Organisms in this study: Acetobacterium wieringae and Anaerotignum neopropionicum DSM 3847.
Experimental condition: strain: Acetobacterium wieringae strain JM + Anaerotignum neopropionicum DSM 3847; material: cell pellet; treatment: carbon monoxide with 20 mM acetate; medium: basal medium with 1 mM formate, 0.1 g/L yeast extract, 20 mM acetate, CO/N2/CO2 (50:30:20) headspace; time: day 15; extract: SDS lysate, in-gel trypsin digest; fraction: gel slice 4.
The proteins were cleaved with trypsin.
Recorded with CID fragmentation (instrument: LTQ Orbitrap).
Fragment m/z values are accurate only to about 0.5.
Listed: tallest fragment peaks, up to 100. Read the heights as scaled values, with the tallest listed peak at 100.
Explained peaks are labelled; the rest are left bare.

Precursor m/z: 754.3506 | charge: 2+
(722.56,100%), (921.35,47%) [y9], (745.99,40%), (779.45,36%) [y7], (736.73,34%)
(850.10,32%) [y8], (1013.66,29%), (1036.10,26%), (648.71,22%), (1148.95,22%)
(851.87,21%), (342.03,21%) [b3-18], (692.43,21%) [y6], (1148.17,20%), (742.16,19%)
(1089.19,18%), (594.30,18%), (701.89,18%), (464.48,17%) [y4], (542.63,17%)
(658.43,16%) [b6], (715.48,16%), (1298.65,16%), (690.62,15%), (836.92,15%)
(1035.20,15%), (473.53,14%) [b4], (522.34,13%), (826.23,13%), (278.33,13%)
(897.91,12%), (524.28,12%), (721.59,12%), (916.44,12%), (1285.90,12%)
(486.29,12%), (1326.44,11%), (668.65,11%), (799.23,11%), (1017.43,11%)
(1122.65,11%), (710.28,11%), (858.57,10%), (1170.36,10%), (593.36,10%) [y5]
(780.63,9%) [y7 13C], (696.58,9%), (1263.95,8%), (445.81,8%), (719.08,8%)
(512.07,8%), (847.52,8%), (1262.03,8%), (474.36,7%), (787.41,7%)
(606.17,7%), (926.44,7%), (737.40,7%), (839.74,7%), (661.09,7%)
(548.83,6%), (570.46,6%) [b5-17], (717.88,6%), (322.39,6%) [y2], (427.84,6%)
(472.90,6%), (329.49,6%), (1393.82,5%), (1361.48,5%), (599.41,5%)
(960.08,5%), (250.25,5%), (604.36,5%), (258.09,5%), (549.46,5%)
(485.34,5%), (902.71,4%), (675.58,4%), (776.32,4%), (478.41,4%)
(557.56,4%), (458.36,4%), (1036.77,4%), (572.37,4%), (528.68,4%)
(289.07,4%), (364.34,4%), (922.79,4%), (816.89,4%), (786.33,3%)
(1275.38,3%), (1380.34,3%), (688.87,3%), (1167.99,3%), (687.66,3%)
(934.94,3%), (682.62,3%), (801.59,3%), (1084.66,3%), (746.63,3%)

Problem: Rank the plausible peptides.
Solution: M(+15.99)PDLNAASVEAAM(+15.99)R
Match confidence: 0.99
Alternatives: n/a

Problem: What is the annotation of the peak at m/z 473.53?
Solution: m/z 473.53 is b4: the first 4 residues (MPDL), charge 1+.

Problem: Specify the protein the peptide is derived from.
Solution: Large ribosomal subunit protein uL11 (rplK, A0A1F2PEE3, Acetobacterium wieringae), residues 113 to 126.

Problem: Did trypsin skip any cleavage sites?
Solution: No missed sites.